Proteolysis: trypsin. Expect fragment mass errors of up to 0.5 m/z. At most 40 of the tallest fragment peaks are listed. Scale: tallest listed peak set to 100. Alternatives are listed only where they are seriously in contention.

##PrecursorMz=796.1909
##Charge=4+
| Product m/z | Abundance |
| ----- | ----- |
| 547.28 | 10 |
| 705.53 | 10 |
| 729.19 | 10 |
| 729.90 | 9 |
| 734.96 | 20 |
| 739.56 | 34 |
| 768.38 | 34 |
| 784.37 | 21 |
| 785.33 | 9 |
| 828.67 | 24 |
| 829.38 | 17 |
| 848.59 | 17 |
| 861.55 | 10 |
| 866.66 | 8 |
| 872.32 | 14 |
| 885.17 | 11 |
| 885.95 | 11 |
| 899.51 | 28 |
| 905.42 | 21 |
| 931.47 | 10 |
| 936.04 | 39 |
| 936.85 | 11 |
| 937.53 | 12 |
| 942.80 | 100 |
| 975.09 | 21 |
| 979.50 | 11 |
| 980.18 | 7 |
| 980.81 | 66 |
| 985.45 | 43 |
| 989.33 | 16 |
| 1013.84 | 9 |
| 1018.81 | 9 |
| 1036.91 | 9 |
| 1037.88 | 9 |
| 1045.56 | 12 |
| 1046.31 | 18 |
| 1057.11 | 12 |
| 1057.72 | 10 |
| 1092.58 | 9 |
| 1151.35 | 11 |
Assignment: no peptide assigned
Measured neutral mass: 3180.734 Da